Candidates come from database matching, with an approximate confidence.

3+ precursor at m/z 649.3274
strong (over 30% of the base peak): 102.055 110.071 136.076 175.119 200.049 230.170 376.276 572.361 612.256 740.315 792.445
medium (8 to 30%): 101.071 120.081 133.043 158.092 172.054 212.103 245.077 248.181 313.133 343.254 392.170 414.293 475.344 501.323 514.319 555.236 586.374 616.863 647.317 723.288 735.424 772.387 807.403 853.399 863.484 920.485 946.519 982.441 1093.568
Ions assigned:
175.119,y1
392.170,y3
555.236,y4
612.256,y5
740.315,y6
853.399,y7
982.441,y8
343.254,b1
414.293,b2
501.323,b3
572.361,b4
735.424,b5
792.445,b6
863.484,b7
1093.568,b9
158.092,y1-NH3
723.288,y6-NH3
946.519,b8-H2O
101.071,immonium Q
102.055,immonium E
133.043,immonium C(cam)
136.076,immonium Y
230.170,intact tag
ID: (tmt)-LASAYGATELQGYC(cam)GR (prob. 99%)
Mods: a TMT 6/10/11-plex tag on the N-terminus and carbamidomethylation on C14 | Formula: C81[13C]4H133N22[15N]O27S | Mass error: +1.9 ppm | Matched intensity: 63% | Backbone bonds with an ion: 14 of 15 | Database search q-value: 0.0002 | From protein: Galectin-3-binding protein (Lgals3bp, O70513) | Location: 230-245 | Measured neutral mass: 1944.960 Da | Order not shown by the fragments: C14-G15

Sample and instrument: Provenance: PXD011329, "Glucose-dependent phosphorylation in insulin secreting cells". Material from Rattus norvegicus was analysed. Sample details: strain: INS-1E; material: cell lysate; medium: Krebs-Ringer bicarbonate HEPES buffer; extract: TiO2 phosphopeptide-enriched; multiplexed conditions: high glucose 16.7 mM and low glucose 2.5 mM at 5, 30 and 60 min. Proteins were subjected to digestion with trypsin. The mass spectrometer was LTQ Orbitrap Elite.